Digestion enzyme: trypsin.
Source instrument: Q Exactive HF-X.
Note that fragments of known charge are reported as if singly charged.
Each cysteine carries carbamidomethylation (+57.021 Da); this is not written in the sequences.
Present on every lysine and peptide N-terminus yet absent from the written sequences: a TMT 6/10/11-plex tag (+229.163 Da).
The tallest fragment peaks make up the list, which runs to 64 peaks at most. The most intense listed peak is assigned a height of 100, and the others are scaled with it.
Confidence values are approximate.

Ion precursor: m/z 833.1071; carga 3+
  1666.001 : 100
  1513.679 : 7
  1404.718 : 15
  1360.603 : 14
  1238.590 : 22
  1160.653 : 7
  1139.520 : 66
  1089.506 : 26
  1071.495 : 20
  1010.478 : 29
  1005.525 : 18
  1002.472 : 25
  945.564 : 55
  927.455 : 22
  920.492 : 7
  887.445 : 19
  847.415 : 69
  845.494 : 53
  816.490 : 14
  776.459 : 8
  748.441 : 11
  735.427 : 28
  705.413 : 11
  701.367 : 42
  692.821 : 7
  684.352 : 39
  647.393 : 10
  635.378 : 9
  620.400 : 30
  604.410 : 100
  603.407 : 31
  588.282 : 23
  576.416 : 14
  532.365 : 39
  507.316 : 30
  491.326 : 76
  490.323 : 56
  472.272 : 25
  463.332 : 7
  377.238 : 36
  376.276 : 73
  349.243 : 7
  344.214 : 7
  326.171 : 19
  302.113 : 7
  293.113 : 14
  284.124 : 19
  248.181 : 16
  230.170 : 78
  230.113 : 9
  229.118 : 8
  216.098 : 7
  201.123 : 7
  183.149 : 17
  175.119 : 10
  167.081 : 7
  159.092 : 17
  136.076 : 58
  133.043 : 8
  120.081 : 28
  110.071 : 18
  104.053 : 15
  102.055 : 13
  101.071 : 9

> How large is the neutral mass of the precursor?
Mass (neutral) 2496.299 Da, computed as (m/z − 1.00728) × 3.

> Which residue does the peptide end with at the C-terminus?
Lysine [K].

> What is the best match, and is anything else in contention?
NQPDYYEVVSQPIDLMK
Reliability: 0.99
Other candidates: none found

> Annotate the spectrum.
- Imm-Q, 101.071
- Imm-E, 102.055
- Imm-M, 104.053
- Imm-Y, 136.076
- whole tag, 230.170
- int PID, 326.171
- b_1, 344.214
- y_1, 376.276
- b_2, 472.272
- y_2, 507.316
- y_3, 620.400
- b_4, 684.352
- y_4, 735.427
- b_5, 847.415
- y_6, 945.564
- b_6, 1010.478
- b_7, 1139.520
- y_8, 1160.653
- b_8, 1238.590

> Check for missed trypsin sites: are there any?
Missed cleavages: none.

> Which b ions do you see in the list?
b1, b2, b4, b5, b6, b7 and b8.

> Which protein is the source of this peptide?
Protein polybromo-1 (PBRM1, Q86U86), residues 80 to 96.

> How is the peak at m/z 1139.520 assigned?
The signal at m/z 1139.520 corresponds to b_7, namely the first 7 residues (NQPDYYE), charge 1+.